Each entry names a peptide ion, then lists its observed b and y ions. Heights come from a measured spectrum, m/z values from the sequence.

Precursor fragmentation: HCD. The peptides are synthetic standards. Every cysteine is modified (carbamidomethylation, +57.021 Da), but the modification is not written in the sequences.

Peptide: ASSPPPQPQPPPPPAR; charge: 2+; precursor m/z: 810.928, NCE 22
{"mz": 537.314, "i": 1} <y5>,
{"mz": 634.367, "i": 2} <y6>,
{"mz": 639.851, "i": 5} <y12^2>,
{"mz": 665.325, "i": 7} <b7>,
{"mz": 688.378, "i": 100} <y13^2>,
{"mz": 731.420, "i": 15} <y7>,
{"mz": 731.894, "i": 17} <y14^2>,
{"mz": 890.437, "i": 10} <b9>,
{"mz": 956.531, "i": 12} <y9>,
{"mz": 1181.643, "i": 3} <y11>,
{"mz": 1278.695, "i": 4} <y12>

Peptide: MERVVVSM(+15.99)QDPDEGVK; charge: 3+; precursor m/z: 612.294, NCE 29
{"mz": 147.113, "i": 9} <y1>,
{"mz": 246.181, "i": 1} <y2>,
{"mz": 303.203, "i": 10} <y3>,
{"mz": 308.168, "i": 3} <b5^2>,
{"mz": 322.666, "i": 11} <y6^2>,
{"mz": 357.702, "i": 4} <b6^2>,
{"mz": 380.180, "i": 2} <y7^2>,
{"mz": 401.218, "i": 1} <b7^2>,
{"mz": 417.191, "i": 7} <b3>,
{"mz": 432.245, "i": 15} <y4>,
{"mz": 474.736, "i": 1} <b8^2>,
{"mz": 516.260, "i": 7} <b4>,
{"mz": 517.727, "i": 6} <y9^2>,
{"mz": 538.765, "i": 2} <b9^2>,
{"mz": 547.272, "i": 6} <y5>,
{"mz": 561.243, "i": 5} <y10^2>,
{"mz": 596.278, "i": 4} <b10^2>,
{"mz": 615.328, "i": 47} <b5>,
{"mz": 644.325, "i": 100} <y6>,
{"mz": 714.397, "i": 73} <b6>,
{"mz": 759.352, "i": 34} <y7>,
{"mz": 787.896, "i": 1} <y14^2>,
{"mz": 801.429, "i": 25} <b7>,
{"mz": 852.417, "i": 2} <y15^2>,
{"mz": 887.411, "i": 26} <y8>,
{"mz": 948.464, "i": 17} <b8>,
{"mz": 1034.446, "i": 4} <y9>,
{"mz": 1121.478, "i": 6} <y10>,
{"mz": 1191.550, "i": 2} <b10>

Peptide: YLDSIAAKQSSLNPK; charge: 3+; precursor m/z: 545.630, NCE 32
{"mz": 147.113, "i": 5} <y1>,
{"mz": 244.166, "i": 33} <y2>,
{"mz": 277.155, "i": 14} <b2>,
{"mz": 358.208, "i": 6} <y3>,
{"mz": 392.182, "i": 4} <b3>,
{"mz": 451.259, "i": 6} <y8^2>,
{"mz": 471.293, "i": 2} <y4>,
{"mz": 479.214, "i": 2} <b4>,
{"mz": 486.777, "i": 6} <y9^2>,
{"mz": 522.296, "i": 18} <y10^2>,
{"mz": 539.282, "i": 2} <b10^2>,
{"mz": 558.325, "i": 4} <y5>,
{"mz": 578.838, "i": 9} <y11^2>,
{"mz": 622.354, "i": 21} <y12^2>,
{"mz": 645.357, "i": 15} <y6>,
{"mz": 679.867, "i": 100} <y13^2>,
{"mz": 696.362, "i": 3} <b13^2>,
{"mz": 736.409, "i": 32} <y14^2>,
{"mz": 773.415, "i": 20} <y7>,
{"mz": 901.510, "i": 13} <y8>,
{"mz": 972.547, "i": 13} <y9>,
{"mz": 1043.584, "i": 14} <y10>

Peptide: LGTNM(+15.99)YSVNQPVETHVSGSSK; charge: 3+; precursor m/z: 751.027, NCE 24
{"mz": 147.113, "i": 4} <y1>,
{"mz": 171.113, "i": 4} <b2>,
{"mz": 234.145, "i": 4} <y2>,
{"mz": 272.160, "i": 4} <b3>,
{"mz": 351.182, "i": 4} <y7^2>,
{"mz": 378.198, "i": 4} <y4>,
{"mz": 386.203, "i": 7} <b4>,
{"mz": 401.706, "i": 9} <y8^2>,
{"mz": 465.230, "i": 17} <y5>,
{"mz": 466.228, "i": 11} <y9^2>,
{"mz": 533.239, "i": 17} <b5>,
{"mz": 564.299, "i": 100} <y6>,
{"mz": 628.318, "i": 9} <y12^2>,
{"mz": 685.339, "i": 37} <y13^2>,
{"mz": 696.302, "i": 13} <b6>,
{"mz": 701.358, "i": 13} <y7>,
{"mz": 734.873, "i": 22} <y14^2>,
{"mz": 778.389, "i": 63} <y15^2>,
{"mz": 783.334, "i": 7} <b7>,
{"mz": 802.405, "i": 22} <y8>,
{"mz": 844.391, "i": 4} <b15^2>,
{"mz": 859.921, "i": 61} <y16^2>,
{"mz": 882.403, "i": 11} <b8>,
{"mz": 893.925, "i": 4} <b16^2>,
{"mz": 931.448, "i": 35} <y9>,
{"mz": 933.439, "i": 28} <y17^2>,
{"mz": 990.460, "i": 13} <y18^2>,
{"mz": 996.445, "i": 11} <b9>,
{"mz": 1030.516, "i": 13} <y10>,
{"mz": 1040.984, "i": 4} <y19^2>,
{"mz": 1069.495, "i": 9} <y20^2>,
{"mz": 1124.504, "i": 17} <b10>,
{"mz": 1127.569, "i": 80} <y11>,
{"mz": 1255.628, "i": 2} <y12>

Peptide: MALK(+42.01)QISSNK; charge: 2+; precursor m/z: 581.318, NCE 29
{"mz": 147.113, "i": 31} <y1>,
{"mz": 203.085, "i": 86} <b2>,
{"mz": 261.156, "i": 15} <y2>,
{"mz": 316.169, "i": 21} <b3>,
{"mz": 348.188, "i": 29} <y3>,
{"mz": 423.738, "i": 16} <y7^2>,
{"mz": 435.220, "i": 68} <y4>,
{"mz": 480.280, "i": 63} <y8^2>,
{"mz": 486.274, "i": 22} <b4>,
{"mz": 515.798, "i": 17} <y9^2>,
{"mz": 548.304, "i": 41} <y5>,
{"mz": 614.333, "i": 15} <b5>,
{"mz": 676.362, "i": 91} <y6>,
{"mz": 727.417, "i": 12} <b6>,
{"mz": 814.449, "i": 4} <b7>,
{"mz": 846.468, "i": 100} <y7>,
{"mz": 959.552, "i": 85} <y8>,
{"mz": 1015.524, "i": 2} <b9>,
{"mz": 1030.589, "i": 42} <y9>

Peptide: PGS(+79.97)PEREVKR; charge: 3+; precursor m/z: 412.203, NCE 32
{"mz": 155.081, "i": 15} <b2>,
{"mz": 175.119, "i": 43} <y1>,
{"mz": 303.214, "i": 5} <y2>,
{"mz": 322.080, "i": 19} <b3>,
{"mz": 344.217, "i": 21} <y5^2>,
{"mz": 352.642, "i": 3} <b6^2>,
{"mz": 402.282, "i": 5} <y3>,
{"mz": 408.738, "i": 3} <y6^2>,
{"mz": 457.264, "i": 100} <y7^2>,
{"mz": 531.325, "i": 9} <y4>,
{"mz": 540.763, "i": 3} <y8^2>,
{"mz": 569.274, "i": 7} <y9^2>

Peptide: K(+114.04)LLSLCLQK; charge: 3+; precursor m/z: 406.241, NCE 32
{"mz": 147.113, "i": 32} <y1>,
{"mz": 275.171, "i": 30} <y2>,
{"mz": 331.189, "i": 4} <y5^2>,
{"mz": 356.229, "i": 57} <b2>,
{"mz": 388.255, "i": 47} <y3>,
{"mz": 469.313, "i": 31} <b3>,
{"mz": 548.286, "i": 99} <y4>,
{"mz": 556.345, "i": 27} <b4>,
{"mz": 661.370, "i": 38} <y5>,
{"mz": 669.429, "i": 5} <b5>,
{"mz": 748.402, "i": 100} <y6>,
{"mz": 861.486, "i": 10} <y7>

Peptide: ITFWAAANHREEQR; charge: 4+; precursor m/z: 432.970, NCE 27
{"mz": 175.119, "i": 2} <y1>,
{"mz": 215.139, "i": 7} <b2>,
{"mz": 303.178, "i": 6} <y2>,
{"mz": 370.851, "i": 2} <y9^3>,
{"mz": 394.531, "i": 2} <y10^3>,
{"mz": 427.715, "i": 2} <y6^2>,
{"mz": 432.220, "i": 1} <y3>,
{"mz": 456.557, "i": 6} <y11^3>,
{"mz": 484.736, "i": 5} <y7^2>,
{"mz": 505.580, "i": 5} <y12^3>,
{"mz": 520.255, "i": 14} <y8^2>,
{"mz": 539.262, "i": 3} <y13^3>,
{"mz": 555.774, "i": 32} <y9^2>,
{"mz": 561.263, "i": 1} <y4>,
{"mz": 591.292, "i": 100} <y10^2>,
{"mz": 684.332, "i": 78} <y11^2>,
{"mz": 757.866, "i": 2} <y12^2>